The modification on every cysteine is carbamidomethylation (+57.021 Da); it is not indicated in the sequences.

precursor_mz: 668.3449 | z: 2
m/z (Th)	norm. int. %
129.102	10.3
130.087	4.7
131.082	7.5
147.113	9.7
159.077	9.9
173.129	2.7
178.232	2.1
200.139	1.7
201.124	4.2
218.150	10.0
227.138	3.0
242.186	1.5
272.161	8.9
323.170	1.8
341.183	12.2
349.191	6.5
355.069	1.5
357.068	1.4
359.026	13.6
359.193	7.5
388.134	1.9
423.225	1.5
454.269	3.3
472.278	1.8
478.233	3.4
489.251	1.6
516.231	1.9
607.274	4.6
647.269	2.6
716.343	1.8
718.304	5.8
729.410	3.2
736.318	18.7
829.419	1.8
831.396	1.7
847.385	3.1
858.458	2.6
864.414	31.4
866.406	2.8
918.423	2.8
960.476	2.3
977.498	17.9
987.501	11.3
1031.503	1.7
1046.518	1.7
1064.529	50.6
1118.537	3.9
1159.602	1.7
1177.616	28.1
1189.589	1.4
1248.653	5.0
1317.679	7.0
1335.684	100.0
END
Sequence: SALSLKEEEMAK
Certainty: near certain
Mods: none | Explained intensity: 89% | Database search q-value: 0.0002 | Protein match: FAST kinase domain-containing protein 4 (LOC113493386, A0A7E5VFX6) | Position in protein: 332-343
Peak labels: precursor at 1335.684 | y9 at 1064.529 | y7 at 864.414 | y10 at 1177.616 | y6 at 736.318 | y8 at 977.498 | b4-18 at 341.183 | b9 at 987.501 | y1-18 at 129.102 | y2 at 218.150 | b2 at 159.077 | y1 at 147.113 | b3 at 272.161 | a2 at 131.082 | b4 at 359.193 | y3 at 349.191 | y6-18 at 718.304 | y11 at 1248.653 | y1-17 at 130.087 | y5 at 607.274 | y2-17 at 201.124 | b10 at 1118.537 | y4 at 478.233 | b5-18 at 454.269 | b7 at 729.410 | y7-17 at 847.385 | b8 at 858.458 | y8-17 at 960.476 | internal EEE at 388.134 | internal KEEE at 516.231 | b5 at 472.278 | y9-18 at 1046.518 | y10-18 at 1159.602 | y2-18 at 200.139 | y8(2+) at 489.251 | internal LK at 242.186 | b11 at 1189.589

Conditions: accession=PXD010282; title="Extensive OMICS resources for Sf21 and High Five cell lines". Species listed for the study: Spodoptera frugiperda and Trichoplusia ni. Experimental condition: strain: High Five; material: cells; extract: tryptic peptides, high pH reversed-phase prefractionated; method: MaxQuant Andromeda peak list, HCD FTMS. Protease used: trypsin. Multiply charged fragments may be listed at their singly charged m/z, since the data were charge-deconvoluted.